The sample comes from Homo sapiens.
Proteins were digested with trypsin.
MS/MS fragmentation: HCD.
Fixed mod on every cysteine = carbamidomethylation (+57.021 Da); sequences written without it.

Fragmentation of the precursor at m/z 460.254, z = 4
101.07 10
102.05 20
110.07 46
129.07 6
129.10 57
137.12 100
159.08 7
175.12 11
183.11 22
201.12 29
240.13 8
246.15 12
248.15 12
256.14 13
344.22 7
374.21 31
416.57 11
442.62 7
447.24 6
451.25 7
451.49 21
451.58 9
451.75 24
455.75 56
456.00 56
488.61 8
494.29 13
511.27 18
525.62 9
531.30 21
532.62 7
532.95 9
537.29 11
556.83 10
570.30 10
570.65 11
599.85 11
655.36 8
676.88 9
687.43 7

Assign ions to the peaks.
{"175.12": "y1 +R", "246.15": "y2 +A", "374.21": "y3 +Q", "511.27": "y4 +H", "256.14": "y4^2+", "676.88": "y12^2+", "451.58": "y12^3+", "494.29": "y13^3+ +K", "537.29": "y14^3+ +E", "655.36": "b12-H2O^2+", "102.05": "a1", "201.12": "a2", "455.75": "p-H2O^4+", "456.00": "p-NH3^4+", "101.07": "immonium Q", "110.07": "immonium H"}

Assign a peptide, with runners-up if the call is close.
EVEKAKRALSSQHQAR
Probability correct: 0.99

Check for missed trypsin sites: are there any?
3 left uncut: after K4, K6 and R7.

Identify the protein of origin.
Endoplasmic reticulum chaperone BiP (HSPA5, P11021), residues 291 to 306.